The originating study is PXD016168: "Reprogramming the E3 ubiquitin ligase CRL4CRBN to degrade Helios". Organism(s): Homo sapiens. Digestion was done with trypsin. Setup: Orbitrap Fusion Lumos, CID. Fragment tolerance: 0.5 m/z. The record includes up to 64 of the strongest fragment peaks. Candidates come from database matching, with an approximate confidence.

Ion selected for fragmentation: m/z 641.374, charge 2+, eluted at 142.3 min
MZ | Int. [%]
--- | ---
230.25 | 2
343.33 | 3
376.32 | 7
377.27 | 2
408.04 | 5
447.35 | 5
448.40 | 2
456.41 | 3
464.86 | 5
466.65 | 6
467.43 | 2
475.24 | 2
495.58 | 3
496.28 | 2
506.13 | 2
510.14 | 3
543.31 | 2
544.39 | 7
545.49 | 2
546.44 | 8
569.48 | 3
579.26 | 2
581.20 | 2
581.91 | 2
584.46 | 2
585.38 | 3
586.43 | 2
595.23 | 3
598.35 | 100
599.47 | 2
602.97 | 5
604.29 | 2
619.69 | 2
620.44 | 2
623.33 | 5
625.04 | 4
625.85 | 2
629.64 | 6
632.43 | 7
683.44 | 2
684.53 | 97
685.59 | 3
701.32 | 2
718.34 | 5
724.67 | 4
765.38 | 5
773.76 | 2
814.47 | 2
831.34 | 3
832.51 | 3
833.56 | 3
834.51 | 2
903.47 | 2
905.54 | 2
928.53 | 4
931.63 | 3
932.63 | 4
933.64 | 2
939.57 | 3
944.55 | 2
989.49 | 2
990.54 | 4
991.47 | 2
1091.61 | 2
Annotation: b1 343.33, b2 456.41, b3 569.48, y4 598.35, y4 iso1 599.47, b4 684.53, b4 iso1 685.59, y7 939.57
Proposed sequence: [+229.1629]-LLLDPYYR
Probability: 0.80
Runners-up: [+229.1629]-ILLDPYYR 0.10
Measured neutral mass: 1280.733 Da